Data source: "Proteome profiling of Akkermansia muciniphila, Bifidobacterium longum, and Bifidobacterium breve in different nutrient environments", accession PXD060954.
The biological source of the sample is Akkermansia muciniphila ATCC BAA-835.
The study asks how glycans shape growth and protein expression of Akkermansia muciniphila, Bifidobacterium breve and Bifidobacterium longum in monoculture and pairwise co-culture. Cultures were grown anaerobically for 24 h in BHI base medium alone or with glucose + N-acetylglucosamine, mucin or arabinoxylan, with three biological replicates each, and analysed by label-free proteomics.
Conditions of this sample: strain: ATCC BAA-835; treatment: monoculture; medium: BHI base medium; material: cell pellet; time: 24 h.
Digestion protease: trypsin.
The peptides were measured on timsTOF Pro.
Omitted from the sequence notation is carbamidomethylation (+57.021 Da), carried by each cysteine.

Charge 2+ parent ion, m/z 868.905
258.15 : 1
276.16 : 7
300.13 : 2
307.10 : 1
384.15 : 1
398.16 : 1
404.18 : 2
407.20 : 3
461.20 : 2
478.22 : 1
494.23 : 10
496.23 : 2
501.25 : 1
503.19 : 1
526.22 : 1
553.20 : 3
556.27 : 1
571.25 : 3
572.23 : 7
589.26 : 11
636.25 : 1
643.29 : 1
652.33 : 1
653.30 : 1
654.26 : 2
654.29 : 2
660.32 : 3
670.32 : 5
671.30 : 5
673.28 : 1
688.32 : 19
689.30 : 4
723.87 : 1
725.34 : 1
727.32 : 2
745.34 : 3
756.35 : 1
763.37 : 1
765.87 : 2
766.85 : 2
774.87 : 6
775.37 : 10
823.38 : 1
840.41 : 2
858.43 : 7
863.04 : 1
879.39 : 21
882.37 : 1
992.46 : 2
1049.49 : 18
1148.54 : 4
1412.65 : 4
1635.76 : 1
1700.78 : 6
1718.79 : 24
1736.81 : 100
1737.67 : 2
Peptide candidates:
1. TSTNGQVGIGDNVSMEK - 0.99
Modified residues: none | Calculated mass: 1735.8047 Da | Matched intensity: 74% | Backbone bonds with an ion: 11 of 16 | Source protein: Outer membrane autotransporter barrel domain protein (Amuc_0687, B2UPY9) | Taxon: Akkermansia muciniphila | Observed mass: 1735.795 Da | Termini: one end was not made by the enzyme | Order not shown by the fragments: T3-N4, G10-V13, E16-K17
Interpreted peaks: [(1736.81, "parent"), (879.39, "y8"), (688.32, "b7"), (1049.49, "y10"), (589.26, "b6"), (494.23, "y4"), (858.43, "b9"), (276.16, "y2"), (572.23, "b6-NH3"), (774.87, "y15++"), (671.30, "b7-NH3"), (670.32, "b7-H2O"), (1148.54, "y11"), (407.20, "y3"), (571.25, "b6-H2O"), (745.34, "b8"), (660.32, "a7"), (992.46, "y9"), (461.20, "b5"), (300.13, "internal-NGQ"), (840.41, "b9-H2O"), (404.18, "b4"), (765.87, "y15-H2O++"), (258.15, "y2-H2O"), (1635.76, "y16")]